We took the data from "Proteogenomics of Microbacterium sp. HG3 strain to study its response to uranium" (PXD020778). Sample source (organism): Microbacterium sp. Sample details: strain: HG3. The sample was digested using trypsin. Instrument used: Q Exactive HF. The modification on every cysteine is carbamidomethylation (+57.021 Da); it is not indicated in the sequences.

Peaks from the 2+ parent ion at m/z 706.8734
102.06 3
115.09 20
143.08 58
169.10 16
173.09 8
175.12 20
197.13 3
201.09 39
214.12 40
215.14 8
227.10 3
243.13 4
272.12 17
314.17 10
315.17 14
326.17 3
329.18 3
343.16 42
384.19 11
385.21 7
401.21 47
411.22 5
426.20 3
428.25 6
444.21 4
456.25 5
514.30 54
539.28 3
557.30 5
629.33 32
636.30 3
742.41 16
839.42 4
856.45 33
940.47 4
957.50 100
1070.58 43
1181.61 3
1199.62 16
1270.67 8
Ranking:
* AAAEITNLDLPER | 99%
Mass error: +1.1 ppm; Backbone bonds with an ion: 10 of 12; Observed mass: 1411.732 Da; Residues whose order the peaks leave open: P11-E12
Fragment annotation:
102.06 3 imm E
115.09 20 a2
143.08 58 b2
169.10 16 ?
173.09 8 internal-AE-CO
175.12 20 y1
197.13 3 internal-IT-H2O
201.09 39 internal-AE
214.12 40 b3
215.14 8 internal-IT
227.10 3 internal-PE
243.13 4 internal-EI
272.12 17 internal-AAE
314.17 10 internal-AEI
315.17 14 a4
326.17 3 internal-DLP
329.18 3 internal-ITN
343.16 42 b4
384.19 11 y3-NH3
385.21 7 internal-AAEI
401.21 47 y3
411.22 5 ?
426.20 3 ?
428.25 6 a5
444.21 4 internal-TNLD
456.25 5 b5
514.30 54 y4
539.28 3 b6-H2O
557.30 5 b6
629.33 32 y5
636.30 3 ?
742.41 16 y6
839.42 4 y7-NH3
856.45 33 y7
940.47 4 y8-NH3
957.50 100 y8
1070.58 43 y9
1181.61 3 y10-H2O
1199.62 16 y10
1270.67 8 y11